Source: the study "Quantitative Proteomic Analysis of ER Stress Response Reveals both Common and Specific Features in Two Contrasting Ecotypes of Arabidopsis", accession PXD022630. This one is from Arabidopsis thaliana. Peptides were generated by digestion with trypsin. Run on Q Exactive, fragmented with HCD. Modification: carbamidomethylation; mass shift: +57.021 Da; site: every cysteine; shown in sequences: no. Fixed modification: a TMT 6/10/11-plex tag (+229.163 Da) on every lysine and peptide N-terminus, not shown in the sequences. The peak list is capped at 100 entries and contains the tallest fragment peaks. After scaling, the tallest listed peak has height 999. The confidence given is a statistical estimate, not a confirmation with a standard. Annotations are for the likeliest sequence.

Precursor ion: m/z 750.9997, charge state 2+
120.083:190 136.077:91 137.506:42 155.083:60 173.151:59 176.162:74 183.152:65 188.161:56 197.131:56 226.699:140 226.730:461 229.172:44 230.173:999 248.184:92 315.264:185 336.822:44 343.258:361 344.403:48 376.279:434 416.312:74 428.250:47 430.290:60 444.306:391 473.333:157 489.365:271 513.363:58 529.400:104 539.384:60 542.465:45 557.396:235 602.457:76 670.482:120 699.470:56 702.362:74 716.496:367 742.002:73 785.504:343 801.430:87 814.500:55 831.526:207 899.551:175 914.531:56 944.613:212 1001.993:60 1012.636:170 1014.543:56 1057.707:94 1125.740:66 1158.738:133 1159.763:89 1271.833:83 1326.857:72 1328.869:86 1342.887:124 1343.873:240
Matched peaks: tag ion = 230.17 | a1+ = 315.26 | b1+ = 343.26 | y1+ = 376.28 | a2+ = 416.31 | b2+ = 444.31 | y2+ = 489.37 | a3+ = 529.40 | b3-H2O+ = 539.38 | b3+ = 557.40 | y3+ = 602.46 | b4+ = 670.48 | y4-NH3+ = 699.47 | y4+ = 716.50 | precursor-H2O++ = 742.00 | b5+ = 785.50 | y5-NH3+ = 814.50 | y5+ = 831.53 | b6+ = 899.55 | y6+ = 944.61 | b7+ = 1012.64 | y7+ = 1057.71 | b8+ = 1125.74 | y8+ = 1158.74
Sequences that fit:
1. LTIIN[Deamidated]NLLK (confidence 99%)
Elemental formula: C64[13C]8H127N13[15N]2O18
Matched intensity: 64%
Bonds covered: 8 of 8
Measured neutral mass: 1499.985 Da
Order not fixed by the main ion series: none